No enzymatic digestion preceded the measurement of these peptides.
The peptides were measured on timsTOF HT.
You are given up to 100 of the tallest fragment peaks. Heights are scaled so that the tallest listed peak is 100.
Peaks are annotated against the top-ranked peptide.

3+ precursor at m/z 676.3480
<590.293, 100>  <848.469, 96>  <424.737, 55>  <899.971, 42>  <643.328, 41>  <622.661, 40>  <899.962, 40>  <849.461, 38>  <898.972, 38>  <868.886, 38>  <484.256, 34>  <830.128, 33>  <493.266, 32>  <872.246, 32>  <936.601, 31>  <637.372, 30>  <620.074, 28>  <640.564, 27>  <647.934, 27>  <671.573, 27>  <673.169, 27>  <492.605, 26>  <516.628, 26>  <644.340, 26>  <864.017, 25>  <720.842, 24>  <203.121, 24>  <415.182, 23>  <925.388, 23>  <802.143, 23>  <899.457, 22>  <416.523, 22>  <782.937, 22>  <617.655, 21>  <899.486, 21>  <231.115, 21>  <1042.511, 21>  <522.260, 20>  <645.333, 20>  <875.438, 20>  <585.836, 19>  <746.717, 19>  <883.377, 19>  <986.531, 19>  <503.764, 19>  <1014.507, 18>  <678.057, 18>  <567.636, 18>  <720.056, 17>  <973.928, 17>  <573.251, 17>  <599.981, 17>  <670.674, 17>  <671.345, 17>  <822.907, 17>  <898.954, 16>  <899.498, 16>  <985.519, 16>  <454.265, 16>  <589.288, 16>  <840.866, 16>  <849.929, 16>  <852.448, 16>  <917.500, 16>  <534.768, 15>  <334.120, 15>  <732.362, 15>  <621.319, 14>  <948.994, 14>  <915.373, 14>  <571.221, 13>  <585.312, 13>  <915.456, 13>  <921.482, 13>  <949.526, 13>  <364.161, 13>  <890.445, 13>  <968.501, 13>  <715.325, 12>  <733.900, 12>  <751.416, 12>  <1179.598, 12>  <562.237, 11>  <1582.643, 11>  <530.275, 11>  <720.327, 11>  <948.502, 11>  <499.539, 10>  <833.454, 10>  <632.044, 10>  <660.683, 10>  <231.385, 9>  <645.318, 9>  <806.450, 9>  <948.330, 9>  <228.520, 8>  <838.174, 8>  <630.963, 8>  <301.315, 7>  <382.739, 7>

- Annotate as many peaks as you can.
  * 637.37 = y5
* 751.42 = y6 +N
* 848.47 = y7 +P
* 424.74 = y7 2+
* 985.52 = y8 +H
* 493.27 = y8 2+
* 782.94 = y13 2+
* 898.97 = y15 2+ +CE
* 948.50 = y16 2+ +V
* 231.12 = b2 +MV
* 334.12 = b3 +C
* 562.24 = b5 +EV
* 1042.51 = b9
* 1179.60 = b10 +H
* 590.29 = b10 2+
* 968.50 = y8-NH3
* 484.26 = y8-H2O 2+
* 890.45 = y15-NH3 2+
* 203.12 = a2
* 670.67 = precursor-NH3 3+

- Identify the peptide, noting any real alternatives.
  * MVCEVRPQVHPNYRVTV (prob. 0.99)